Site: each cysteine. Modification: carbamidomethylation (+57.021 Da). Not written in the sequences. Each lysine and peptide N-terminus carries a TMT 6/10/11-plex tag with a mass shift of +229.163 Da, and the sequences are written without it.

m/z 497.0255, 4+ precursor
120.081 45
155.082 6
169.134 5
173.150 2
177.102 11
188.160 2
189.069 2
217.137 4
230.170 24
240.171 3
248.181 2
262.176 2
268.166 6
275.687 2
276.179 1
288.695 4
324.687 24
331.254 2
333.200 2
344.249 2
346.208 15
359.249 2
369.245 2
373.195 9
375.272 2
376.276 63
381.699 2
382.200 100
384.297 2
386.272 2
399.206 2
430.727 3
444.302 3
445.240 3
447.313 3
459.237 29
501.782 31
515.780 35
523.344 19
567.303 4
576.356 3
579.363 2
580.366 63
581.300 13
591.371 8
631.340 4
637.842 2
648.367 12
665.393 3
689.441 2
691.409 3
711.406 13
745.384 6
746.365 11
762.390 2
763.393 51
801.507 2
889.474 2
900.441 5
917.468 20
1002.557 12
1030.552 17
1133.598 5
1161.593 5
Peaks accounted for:
120.081 immonium F
155.082 internal PG
189.069 internal MG
230.170 whole tag
262.176 y2++
268.166 internal PGL
324.687 b3++
359.249 y1-NH3+
373.195 b4-H2O++
376.276 y1+
382.200 b4++
386.272 b1+
399.206 internal PGLM
430.727 b5++
459.237 b6++
515.780 b7++
523.344 y2+
580.366 y3+
581.300 b8++
631.340 b3-NH3+
637.842 b9++
648.367 b3+
711.406 y4+
745.384 b4-H2O+
746.365 b4-NH3+
763.393 b4+
889.474 a6+
900.441 b6-NH3+
917.468 b6+
1002.557 a7+
1030.552 b7+
1133.598 a8+
1161.593 b8+
Leading candidate: RFDDPGLMLMGFK (high, 99%)
Theoretical neutral mass: 1984.0680 Da
Mass error: +2.5 ppm
Bond coverage: 11 of 12
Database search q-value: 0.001
From protein: X-ray repair cross-complementing protein 6 (XRCC6, P12956)
Location: 339-351
Species: Homo sapiens
Stretches of unproven order: F2-D3

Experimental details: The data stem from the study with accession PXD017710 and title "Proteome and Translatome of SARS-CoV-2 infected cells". Sample origin: Homo sapiens. Sample details: run type: fraction series; material: cells; fraction: 7. The protein sample was treated with trypsin for digestion. Acquisition details: instrument Q Exactive HF, fragmentation HCD.